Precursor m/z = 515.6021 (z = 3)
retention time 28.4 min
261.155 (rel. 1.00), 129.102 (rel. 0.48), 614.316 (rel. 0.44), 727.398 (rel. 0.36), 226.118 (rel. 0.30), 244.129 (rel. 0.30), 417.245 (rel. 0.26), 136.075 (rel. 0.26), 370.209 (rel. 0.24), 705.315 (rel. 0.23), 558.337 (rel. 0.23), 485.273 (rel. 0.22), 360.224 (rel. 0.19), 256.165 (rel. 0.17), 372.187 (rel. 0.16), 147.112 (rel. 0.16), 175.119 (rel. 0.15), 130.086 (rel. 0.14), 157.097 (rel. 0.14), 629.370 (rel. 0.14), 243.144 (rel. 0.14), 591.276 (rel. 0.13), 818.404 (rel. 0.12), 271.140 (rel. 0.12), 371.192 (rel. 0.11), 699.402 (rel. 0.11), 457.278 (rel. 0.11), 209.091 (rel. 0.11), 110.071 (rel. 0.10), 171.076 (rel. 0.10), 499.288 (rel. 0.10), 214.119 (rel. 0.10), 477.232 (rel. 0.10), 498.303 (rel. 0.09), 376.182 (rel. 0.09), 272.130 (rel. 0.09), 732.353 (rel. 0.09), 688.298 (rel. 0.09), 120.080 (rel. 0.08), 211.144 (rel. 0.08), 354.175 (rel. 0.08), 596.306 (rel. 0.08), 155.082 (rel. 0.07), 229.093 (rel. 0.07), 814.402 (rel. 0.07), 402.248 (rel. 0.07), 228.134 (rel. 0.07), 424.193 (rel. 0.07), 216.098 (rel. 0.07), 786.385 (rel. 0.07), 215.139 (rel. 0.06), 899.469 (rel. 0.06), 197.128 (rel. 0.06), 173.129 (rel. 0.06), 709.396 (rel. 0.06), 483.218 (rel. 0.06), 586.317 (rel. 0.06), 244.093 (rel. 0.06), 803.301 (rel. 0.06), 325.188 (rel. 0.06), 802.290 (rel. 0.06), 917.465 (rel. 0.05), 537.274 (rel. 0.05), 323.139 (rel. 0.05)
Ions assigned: 129.102 y1-18 | 130.086 y1-17 | 147.112 y1 | 216.098 internal-NT | 226.118 b3-17 | 228.134 internal-LN | 229.093 internal-NN | 243.144 b3 | 244.093 internal-GGE | 244.129 y2-17 | 261.155 y2 | 354.175 b4-18 | 372.187 b4 | 376.182 y3 | 457.278 a5 | 477.232 y4 | 485.273 b5 | 586.317 a6 | 591.276 y5 | 596.306 b6-18 | 614.316 b6 | 688.298 y6-17 | 699.402 a7 | 705.315 y6 | 709.396 b7-18 | 727.398 b7 | 818.404 y7
Best match: KGGEIEILNNTDNK, probability 99%
Mods: none
Chemical formula: C64H109N19O25
Precursor mass error: +0.2 ppm
Matched intensity: 57%
Cleavages seen: 11 of 13
From protein: Ras GTPase-activating-like protein IQGAP2 (Iqgap2, Q3UQ44)
Protein's organism: Mus musculus
Residues whose order the peaks leave open: K1-G3

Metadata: The specimen is from Mus musculus. Protease used: trypsin. Spectra were acquired by HCD fragmentation; the instrument was LTQ Orbitrap Elite.